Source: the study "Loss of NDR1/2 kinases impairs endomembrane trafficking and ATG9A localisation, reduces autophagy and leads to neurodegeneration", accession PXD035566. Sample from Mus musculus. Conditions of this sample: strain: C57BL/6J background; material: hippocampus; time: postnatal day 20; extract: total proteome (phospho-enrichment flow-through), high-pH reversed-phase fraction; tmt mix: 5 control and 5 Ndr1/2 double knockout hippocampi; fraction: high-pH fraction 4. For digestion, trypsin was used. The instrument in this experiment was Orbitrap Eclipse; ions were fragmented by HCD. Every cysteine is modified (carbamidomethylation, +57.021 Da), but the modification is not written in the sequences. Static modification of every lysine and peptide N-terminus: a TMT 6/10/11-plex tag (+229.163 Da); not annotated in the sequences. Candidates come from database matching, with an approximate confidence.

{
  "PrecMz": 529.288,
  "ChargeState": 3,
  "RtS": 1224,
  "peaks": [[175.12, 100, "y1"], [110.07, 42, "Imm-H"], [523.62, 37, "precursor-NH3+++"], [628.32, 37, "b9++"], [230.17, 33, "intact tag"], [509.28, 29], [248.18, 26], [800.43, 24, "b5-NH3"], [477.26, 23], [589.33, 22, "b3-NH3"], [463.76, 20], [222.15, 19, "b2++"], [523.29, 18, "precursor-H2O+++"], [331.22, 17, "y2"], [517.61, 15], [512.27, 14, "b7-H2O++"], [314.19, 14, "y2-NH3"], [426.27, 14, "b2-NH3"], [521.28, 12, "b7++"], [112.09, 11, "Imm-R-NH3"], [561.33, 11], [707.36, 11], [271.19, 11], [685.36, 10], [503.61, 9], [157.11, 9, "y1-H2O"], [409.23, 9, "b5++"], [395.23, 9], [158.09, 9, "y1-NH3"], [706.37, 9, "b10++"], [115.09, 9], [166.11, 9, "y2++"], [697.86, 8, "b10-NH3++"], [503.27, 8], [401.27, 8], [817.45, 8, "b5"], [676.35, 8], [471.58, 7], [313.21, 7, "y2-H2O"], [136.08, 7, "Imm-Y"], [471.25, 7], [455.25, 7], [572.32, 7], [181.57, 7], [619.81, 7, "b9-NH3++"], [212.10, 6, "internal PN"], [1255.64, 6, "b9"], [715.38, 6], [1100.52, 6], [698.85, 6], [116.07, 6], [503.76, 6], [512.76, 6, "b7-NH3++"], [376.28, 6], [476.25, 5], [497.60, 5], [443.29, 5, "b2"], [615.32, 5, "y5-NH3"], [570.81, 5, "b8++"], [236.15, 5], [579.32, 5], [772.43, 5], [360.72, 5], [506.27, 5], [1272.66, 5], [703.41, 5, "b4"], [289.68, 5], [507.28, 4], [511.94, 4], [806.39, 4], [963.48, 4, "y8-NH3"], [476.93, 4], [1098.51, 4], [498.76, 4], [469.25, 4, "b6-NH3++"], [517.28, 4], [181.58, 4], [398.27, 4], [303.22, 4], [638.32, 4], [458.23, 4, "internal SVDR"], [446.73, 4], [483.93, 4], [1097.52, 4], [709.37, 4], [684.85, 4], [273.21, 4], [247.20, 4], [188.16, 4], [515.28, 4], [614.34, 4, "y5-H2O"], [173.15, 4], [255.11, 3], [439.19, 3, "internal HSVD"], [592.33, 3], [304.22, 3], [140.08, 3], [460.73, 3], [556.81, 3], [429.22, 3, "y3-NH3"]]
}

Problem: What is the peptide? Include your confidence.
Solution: {"GRYPNHSVDRR": 0.99}

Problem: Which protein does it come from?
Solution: Scaffold attachment factor B1 (Safb, D3YXK2), residues 777 to 787.